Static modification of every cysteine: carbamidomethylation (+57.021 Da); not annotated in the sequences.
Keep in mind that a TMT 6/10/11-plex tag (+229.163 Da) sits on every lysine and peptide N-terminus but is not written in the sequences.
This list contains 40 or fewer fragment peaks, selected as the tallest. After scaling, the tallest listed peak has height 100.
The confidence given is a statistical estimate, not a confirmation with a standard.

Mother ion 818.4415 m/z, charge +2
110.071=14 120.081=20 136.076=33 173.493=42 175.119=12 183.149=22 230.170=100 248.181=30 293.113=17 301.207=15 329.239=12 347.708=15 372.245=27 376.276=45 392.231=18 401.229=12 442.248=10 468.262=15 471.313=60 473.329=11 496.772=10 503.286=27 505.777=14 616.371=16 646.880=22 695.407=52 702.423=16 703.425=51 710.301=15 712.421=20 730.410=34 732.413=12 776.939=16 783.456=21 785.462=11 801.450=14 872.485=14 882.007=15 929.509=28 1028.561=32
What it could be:
#1 AAVPSGASTGIYEAL [0.75]
Precursor neutral mass: 1634.868 Da
Ion assignments: 136.076 is immonium Y, 230.170 is tag ion, 301.207 is b1, 372.245 is b2, 471.313 is b3, 712.421 is b6, 783.456 is b7, 1028.561 is b10

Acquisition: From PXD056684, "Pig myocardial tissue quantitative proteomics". The sample derives from Sus scrofa domesticus. Sample details: strain: Large White; material: myocardial tissue. Cleaved with trypsin. Setup: Orbitrap Fusion, HCD.